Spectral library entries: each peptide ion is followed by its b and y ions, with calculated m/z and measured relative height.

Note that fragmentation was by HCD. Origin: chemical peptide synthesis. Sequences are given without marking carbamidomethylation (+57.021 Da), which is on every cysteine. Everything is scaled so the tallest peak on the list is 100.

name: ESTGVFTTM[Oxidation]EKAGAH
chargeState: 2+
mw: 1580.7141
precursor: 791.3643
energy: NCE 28
moz: [156.077,217.082,227.114,284.135,355.172,375.151,474.219,481.224,483.267,554.758,604.292,612.310,621.288,632.803,683.327,726.843,860.393,961.441,1108.509,1207.578,1264.599,1426.652]
abundance: [67,4,7,15,19,26,30,7,15,41,15,11,7,33,48,15,37,59,100,7,7,11]
label: ["y1","b2","y2","y3","y4","b4","b5","y9^2","y5","y10^2","y11^2","y6","b6","y12^2","y13^2","y14^2","y8","y9","y10","y11","y12","b14"]

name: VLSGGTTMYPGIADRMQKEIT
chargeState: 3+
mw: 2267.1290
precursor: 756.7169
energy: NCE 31
moz: [120.066,213.160,233.150,300.192,357.213,362.192,414.235,453.247,490.287,546.279,618.346,631.332,679.858,761.390,826.910,877.434,905.487,927.958,956.469,984.979,1020.514,1028.495,1085.038,1091.551,1204.635,1261.657,1358.710,1521.773,1652.813]
abundance: [9,100,7,16,2,2,3,2,12,2,2,4,68,42,17,24,11,5,9,14,12,57,4,15,3,7,88,15,2]
label: ["y1","b2","y2","b3","b4","y3","b5","y7^2","y4","y9^2","y5","y11^2","y12^2","y13^2","y14^2","y15^2","y7","y16^2","y17^2","y18^2","y8","y19^2","y20^2","y9","y10","y11","y12","y13","y14"]

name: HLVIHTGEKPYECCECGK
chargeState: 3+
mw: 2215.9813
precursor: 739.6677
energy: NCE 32
moz: [147.113,204.134,251.150,350.219,364.165,463.303,508.288,601.717,809.321,813.269,877.850,934.392,942.311,983.926,1040.469,1202.427,1330.522]
abundance: [6,11,94,37,6,20,11,29,23,23,49,34,23,83,34,100,11]
label: ["y1","y2","b2","b3","y3","b4","b9^2","y9^2","y13^2","y6","y14^2","y15^2","y7","y16^2","y17^2","y9","y10"]

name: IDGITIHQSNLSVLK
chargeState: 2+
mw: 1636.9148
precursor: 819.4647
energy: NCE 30
moz: [147.113,229.118,260.197,286.140,359.265,399.224,446.297,483.256,500.271,513.291,540.278,559.381,569.833,596.820,613.356,620.356,640.336,673.424,676.898,689.870,705.409,750.414,760.456,762.923,878.473,888.515,965.505,1025.574,1079.548,1138.658,1192.632,1239.706,1279.664,1378.733,1491.817]
abundance: [34,10,54,47,12,12,19,6,19,31,5,7,12,3,7,37,9,5,9,3,82,14,29,23,14,42,3,100,8,29,13,38,9,14,11]
label: ["y1","b2","y2","b3","y3","b4","y4","b9^2","b5","y9^2","b10^2","y5","y10^2","b11^2","b6","y11^2","b12^2","y6","y12^2","b13^2","y13^2","b7","y7","y14^2","b8","y8","b9","y9","b10","y10","b11","y11","b12","b13","b14"]

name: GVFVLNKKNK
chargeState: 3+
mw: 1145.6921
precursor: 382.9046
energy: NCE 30
moz: [147.113,157.097,261.156,304.166,316.198,372.740,389.251,422.274,495.808,517.346,631.389,744.473,843.541]
abundance: [8,30,13,3,7,48,16,44,100,12,35,80,7]
label: ["y1","b2","y2","b3","y5^2","y6^2","y3","y7^2","y8^2","y4","y5","y6","y7"]

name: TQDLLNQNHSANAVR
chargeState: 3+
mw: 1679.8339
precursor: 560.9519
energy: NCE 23
moz: [230.114,345.140,434.723,458.225,498.752,555.774,571.309,612.316,617.337,668.858,726.371,754.395,790.400]
abundance: [23,7,1,4,2,16,1,19,2,15,100,1,3]
label: ["b2","b3","y8^2","b4","y9^2","y10^2","b5","y11^2","y6","y12^2","y13^2","y7","y14^2"]

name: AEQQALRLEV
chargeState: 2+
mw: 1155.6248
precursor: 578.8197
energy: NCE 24
moz: [118.086,201.087,247.129,329.146,360.213,399.217,455.759,457.204,478.780,516.314,520.280,528.241,543.301,629.398,641.325,700.435,797.426,828.494,910.510,956.552,1039.553]
abundance: [18,44,13,34,13,34,22,19,67,59,100,30,8,59,17,74,43,65,41,42,24]
label: ["y1","b2","y2","b3","y3","b7^2","b8^2","b4","y8^2","y4","b9^2","b5","y9^2","y5","b6","y6","b7","y7","b8","y8","b9"]

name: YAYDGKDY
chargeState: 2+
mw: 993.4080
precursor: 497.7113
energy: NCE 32
moz: [182.081,235.108,297.108,380.661,398.171,416.180,425.203,482.225,513.198,597.251,760.315,813.341,831.352]
abundance: [55,100,9,8,8,26,18,57,1,49,66,5,31]
label: ["y1","b2","y2","y6^2","b3","y7^2","y3","y4","b4","y5","y6","b7","y7"]

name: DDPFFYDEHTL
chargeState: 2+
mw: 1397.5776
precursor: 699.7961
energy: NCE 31
moz: [328.114,370.208,475.182,499.251,584.769,614.278,622.251,777.341,924.410,1071.478]
abundance: [51,29,27,21,95,27,15,62,100,44]
label: ["b3","y3","b4","y4","y9^2","y5","b5","y6","y7","y8"]